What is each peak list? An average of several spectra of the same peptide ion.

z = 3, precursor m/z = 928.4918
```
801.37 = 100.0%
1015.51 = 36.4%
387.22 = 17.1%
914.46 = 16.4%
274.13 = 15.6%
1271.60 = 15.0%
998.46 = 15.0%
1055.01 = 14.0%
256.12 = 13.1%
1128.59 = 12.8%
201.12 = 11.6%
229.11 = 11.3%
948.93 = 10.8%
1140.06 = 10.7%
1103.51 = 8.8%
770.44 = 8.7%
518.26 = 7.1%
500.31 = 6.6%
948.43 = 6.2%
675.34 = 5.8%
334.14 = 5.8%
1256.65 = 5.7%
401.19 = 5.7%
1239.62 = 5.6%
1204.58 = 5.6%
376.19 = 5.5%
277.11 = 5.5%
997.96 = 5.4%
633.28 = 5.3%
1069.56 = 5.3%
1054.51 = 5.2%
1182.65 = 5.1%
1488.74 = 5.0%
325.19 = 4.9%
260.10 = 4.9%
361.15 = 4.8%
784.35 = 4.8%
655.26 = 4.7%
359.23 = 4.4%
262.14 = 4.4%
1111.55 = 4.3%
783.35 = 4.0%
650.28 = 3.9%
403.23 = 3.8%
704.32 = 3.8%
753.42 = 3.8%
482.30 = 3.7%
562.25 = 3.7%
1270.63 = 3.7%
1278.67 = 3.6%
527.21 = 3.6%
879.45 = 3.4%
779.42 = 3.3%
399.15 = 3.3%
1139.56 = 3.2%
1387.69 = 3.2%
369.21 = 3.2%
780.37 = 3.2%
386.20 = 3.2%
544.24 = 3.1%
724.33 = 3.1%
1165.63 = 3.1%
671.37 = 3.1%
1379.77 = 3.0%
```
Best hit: SSVILGNVGNQLLTMQITLPADN(deam)QQK
Match confidence: secure
Mods: deamidation on N23 | Elemental formula: C119H203N33O41S | Matched intensity: 56% | Order not fixed by the main ion series: S1-I4, G6-N7, G9-Q11, Q24-K26
Assigned peaks:
403.23  y_3 +QQK
518.26  y_4 +N(deam)
633.28  y_5 +D
704.32  y_6 +A
801.37  y_7 +P
401.19  y_7 2+
914.46  y_8 +L
1015.51  y_9 +T
1128.59  y_10 +I
1256.65  y_11 +Q
1387.69  y_12 +M
1488.74  y_13 +T
387.22  b_4
500.31  b_5 +L
671.37  b_7 +GN
770.44  b_8 +V
1069.56  b_11 +GNQ
1182.65  b_12 +L
386.20  y_3-NH3
784.35  y_7-NH3
1239.62  y_11-NH3
369.21  b_4-H2O
482.30  b_5-H2O
753.42  b_8-NH3
1165.63  b_12-NH3
359.23  a_4
361.15  int TMQ
399.15  int PADN(deam)
527.21  int PADN(deam)Q
655.26  int PADN(deam)QQ

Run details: Organism(s): Escherichia coli. Frag. method: HCD.